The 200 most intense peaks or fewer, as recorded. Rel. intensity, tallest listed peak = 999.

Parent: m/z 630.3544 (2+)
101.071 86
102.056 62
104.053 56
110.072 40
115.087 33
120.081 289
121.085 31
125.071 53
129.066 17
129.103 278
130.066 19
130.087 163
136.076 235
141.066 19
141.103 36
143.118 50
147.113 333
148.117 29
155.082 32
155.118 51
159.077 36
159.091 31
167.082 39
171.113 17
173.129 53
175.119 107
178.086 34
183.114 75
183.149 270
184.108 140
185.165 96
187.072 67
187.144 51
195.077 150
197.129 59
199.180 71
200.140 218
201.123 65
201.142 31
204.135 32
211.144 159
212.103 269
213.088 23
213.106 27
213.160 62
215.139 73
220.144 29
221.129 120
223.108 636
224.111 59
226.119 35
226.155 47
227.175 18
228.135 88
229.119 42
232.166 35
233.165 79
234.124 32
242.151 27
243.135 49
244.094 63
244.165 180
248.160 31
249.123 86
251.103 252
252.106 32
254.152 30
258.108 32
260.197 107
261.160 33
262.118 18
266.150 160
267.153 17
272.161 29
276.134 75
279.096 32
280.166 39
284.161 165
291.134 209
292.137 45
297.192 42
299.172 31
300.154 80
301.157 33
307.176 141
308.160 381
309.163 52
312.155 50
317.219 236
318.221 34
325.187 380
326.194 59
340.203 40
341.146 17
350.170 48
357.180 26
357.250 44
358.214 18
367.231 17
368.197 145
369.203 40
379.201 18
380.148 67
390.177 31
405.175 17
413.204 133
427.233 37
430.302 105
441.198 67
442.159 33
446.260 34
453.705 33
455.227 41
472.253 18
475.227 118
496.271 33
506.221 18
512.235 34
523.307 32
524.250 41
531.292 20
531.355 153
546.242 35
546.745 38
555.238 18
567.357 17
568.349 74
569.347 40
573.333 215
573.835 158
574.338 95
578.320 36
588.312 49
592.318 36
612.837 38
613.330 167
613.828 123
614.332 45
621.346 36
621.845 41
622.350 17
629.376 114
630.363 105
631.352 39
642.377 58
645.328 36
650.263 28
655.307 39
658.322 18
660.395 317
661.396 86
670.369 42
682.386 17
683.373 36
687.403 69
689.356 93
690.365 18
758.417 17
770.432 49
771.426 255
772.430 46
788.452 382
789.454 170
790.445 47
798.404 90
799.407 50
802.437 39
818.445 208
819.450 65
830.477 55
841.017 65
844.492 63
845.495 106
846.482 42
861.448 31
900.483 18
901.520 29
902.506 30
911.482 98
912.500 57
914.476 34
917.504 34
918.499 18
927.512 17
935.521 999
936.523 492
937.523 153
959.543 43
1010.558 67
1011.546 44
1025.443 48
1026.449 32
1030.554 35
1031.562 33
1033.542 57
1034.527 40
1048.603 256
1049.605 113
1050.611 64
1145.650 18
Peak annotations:
mz,ion
147.113,y1 +K
260.197,y2 +L
317.219,y3 +G
430.302,y4 +L
531.355,y5 +T
660.395,y6 +E
788.452,y7 +Q
935.521,y8 +F
1048.603,y9 +L
1145.650,y10 +P
573.333,y10²⁺
212.103,b2 +NP
325.187,b3 +L
472.253,b4 +F
129.103,y1-H2O
130.087,y1-NH3
642.377,y6-H2O
771.426,y7-NH3
917.504,y8-H2O
195.077,b2-NH3
307.176,b3-H2O
308.160,b3-NH3
455.227,b4-NH3
184.108,a2
297.192,a3
621.346,prec-H2O²⁺
621.845,prec-NH3²⁺
143.118,int(LG-CO)
171.113,int(LG)
183.149,int(PL-CO)
187.144,int(TL-CO)
197.129,int(TL-H2O)
211.144,int(PL)
215.139,int(TL)
233.165,int(LF-CO)
254.152,int(TLG-H2O)
258.108,int(QE)
261.160,int(LF)
272.161,int(TLG)
276.134,int(FQ)
358.214,int(PLF)
405.175,int(FQE)
506.221,int(FQET)
101.071,immonium Q
102.056,immonium E
120.081,immonium F
121.085,immonium F isotope
148.117,y1 isotope
213.106,b2 isotope
309.163,b3-NH3 isotope
318.221,y3 isotope
326.194,b3 isotope
573.835,y10²⁺ isotope
574.338,y10²⁺ 2nd isotope
622.350,prec-NH3²⁺ isotope
661.396,y6 isotope
772.430,y7-NH3 isotope
789.454,y7 isotope
918.499,y8-H2O isotope
936.523,y8 isotope
937.523,y8 2nd isotope
1049.605,y9 isotope
1050.611,y9 2nd isotope
Candidate sequences:
#1 NPLFQETLGLK | high
Chemical formula: C58H94N14O17 | Theoretical neutral mass: 1258.6921 Da | Mass error: +1.7 ppm | Bonds covered: 10 of 10 | Taxon: Homo sapiens | Measured neutral mass: 1258.694 Da

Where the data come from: Taxonomy: Homo sapiens. Experimental condition: material: cell line; strain: SKOV3IP1. Digestion: trypsin. For these spectra the fragmentation method was HCD.